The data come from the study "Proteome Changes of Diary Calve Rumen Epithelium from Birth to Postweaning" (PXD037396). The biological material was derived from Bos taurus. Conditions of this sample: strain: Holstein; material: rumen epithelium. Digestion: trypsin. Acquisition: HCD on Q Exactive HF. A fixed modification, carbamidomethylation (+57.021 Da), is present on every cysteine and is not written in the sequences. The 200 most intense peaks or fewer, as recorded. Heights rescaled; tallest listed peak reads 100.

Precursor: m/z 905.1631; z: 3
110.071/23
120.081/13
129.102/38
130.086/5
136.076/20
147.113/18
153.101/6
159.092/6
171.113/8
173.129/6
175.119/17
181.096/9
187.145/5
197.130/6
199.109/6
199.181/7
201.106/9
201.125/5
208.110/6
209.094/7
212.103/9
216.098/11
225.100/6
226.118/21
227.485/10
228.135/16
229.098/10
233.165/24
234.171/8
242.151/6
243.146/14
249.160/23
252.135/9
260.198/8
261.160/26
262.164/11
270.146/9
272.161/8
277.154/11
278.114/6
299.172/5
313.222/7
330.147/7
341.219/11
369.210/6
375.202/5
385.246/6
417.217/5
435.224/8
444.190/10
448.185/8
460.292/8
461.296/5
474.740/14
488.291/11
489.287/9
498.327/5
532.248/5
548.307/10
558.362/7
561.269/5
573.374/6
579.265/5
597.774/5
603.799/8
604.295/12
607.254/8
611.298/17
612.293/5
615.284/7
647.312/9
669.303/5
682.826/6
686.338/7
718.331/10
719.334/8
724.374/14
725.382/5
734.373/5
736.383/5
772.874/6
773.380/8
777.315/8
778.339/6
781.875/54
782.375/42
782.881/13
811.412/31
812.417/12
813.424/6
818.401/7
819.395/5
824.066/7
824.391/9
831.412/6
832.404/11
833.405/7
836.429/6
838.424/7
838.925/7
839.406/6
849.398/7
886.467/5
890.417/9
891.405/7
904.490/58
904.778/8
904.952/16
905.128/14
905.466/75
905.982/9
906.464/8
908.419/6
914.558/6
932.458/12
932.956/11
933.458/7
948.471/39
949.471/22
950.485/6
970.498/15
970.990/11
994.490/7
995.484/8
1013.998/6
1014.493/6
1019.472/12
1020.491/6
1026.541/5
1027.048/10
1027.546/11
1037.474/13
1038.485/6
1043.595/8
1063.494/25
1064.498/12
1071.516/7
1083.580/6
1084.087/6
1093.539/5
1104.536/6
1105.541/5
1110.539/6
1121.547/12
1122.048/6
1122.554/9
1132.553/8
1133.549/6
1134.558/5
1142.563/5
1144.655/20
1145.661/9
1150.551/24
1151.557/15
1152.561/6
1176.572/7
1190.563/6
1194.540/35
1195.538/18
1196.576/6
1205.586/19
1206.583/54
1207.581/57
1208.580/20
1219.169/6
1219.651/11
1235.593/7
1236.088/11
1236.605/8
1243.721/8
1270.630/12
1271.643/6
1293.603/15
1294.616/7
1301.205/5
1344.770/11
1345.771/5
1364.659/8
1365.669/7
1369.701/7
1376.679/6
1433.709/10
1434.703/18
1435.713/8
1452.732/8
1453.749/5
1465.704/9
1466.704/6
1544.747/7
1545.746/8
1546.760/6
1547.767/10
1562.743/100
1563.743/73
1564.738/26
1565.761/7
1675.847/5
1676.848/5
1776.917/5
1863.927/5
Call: IYSALILHDDEVTVTEDKINALIK
Confidence: high, 99%
Theoretical neutral mass: 2712.4586 Da; Explained intensity: 14%; Bond coverage: 15 of 23; Protein: Large ribosomal subunit protein P1 (RPLP1, Q56K14); Position in protein: 10-33; Species: Bos taurus; Neutral mass: 2712.467 Da
Fragment ions: y1+ at 147.113; y2+ at 260.198; y3++ at 187.145; y5+ at 558.362; y8+ at 914.558; y9+ at 1043.595; y10+ at 1144.655; y11+ at 1243.721; y12+ at 1344.770; y17++ at 970.498; y18++ at 1027.048; y19++ at 1083.580; y22++ at 1219.169; b2+ at 277.154; b4+ at 435.224; b5+ at 548.307; b11+ at 1270.630; b12+ at 1369.701; y1-H2O+ at 129.102; y1-NH3+ at 130.086; b4-H2O+ at 417.217; b13-H2O+ at 1452.732; a2+ at 249.160; immonium H at 110.071; immonium Y at 136.076; y18++ 13C at 1027.546; y19++ 13C at 1084.087; y10+ 13C at 1145.661; b11+ 13C at 1271.643; y12+ 13C at 1345.771